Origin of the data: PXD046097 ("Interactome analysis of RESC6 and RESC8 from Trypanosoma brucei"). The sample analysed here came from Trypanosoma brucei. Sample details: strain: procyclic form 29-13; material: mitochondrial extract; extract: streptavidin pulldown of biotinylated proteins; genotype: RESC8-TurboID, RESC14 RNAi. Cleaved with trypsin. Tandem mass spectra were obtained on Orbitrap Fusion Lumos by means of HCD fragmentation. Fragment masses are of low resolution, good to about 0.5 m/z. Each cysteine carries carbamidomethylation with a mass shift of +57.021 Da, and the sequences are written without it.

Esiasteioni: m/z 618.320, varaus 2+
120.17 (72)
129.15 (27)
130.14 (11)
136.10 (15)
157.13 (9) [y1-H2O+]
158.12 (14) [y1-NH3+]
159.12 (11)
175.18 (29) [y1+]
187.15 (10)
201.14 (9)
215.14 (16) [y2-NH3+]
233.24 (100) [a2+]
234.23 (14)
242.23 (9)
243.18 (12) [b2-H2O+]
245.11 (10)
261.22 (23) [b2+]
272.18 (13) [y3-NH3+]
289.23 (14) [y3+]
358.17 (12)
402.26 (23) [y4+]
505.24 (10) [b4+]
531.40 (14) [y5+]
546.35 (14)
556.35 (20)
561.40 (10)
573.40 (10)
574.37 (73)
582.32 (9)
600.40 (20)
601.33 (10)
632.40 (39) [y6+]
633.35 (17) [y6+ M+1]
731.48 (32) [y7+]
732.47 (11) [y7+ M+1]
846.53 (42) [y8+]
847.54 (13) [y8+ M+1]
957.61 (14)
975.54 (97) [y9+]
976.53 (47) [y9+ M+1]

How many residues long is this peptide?
Its length is 11 residues.

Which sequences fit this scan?
FIEDVTEIGGR
Est. probability: 0.99
Also possible: none in contention

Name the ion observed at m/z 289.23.
The peak at m/z 289.23 belongs to y3+, i.e. the last 3 residues (GGR), charge 1+.